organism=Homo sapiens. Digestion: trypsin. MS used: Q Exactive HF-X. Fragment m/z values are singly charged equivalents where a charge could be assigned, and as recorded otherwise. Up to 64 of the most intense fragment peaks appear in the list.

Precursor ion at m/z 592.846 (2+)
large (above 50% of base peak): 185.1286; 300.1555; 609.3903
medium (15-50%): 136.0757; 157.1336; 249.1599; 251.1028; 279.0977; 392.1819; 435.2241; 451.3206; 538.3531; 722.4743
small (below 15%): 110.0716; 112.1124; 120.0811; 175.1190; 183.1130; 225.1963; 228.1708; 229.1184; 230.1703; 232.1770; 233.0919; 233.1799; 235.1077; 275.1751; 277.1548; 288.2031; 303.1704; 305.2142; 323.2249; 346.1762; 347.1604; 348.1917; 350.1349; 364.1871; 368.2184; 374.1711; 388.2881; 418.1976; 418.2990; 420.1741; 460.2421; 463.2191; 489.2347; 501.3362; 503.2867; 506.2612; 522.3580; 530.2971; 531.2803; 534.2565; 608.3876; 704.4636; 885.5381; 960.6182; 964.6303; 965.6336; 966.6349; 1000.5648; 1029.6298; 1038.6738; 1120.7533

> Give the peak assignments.
451.3206 y1
538.3531 y2
609.3903 y3
722.4743 y4
885.5381 y5
1000.5648 y6
185.1286 b2
300.1555 b3
463.2191 b4
704.4636 y4-H2O
157.1336 a2
435.2241 a4
229.1184 int. LD
249.1599 int. YI-CO
251.1028 int. DY-CO
277.1548 int. YI
279.0977 int. DY
348.1917 int. YIA
392.1819 int. LDY
136.0757 Y immonium
305.2142 tag ion

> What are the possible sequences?
ALDYIASK[+304.2071]
Confidence: 0.99
Also possible: none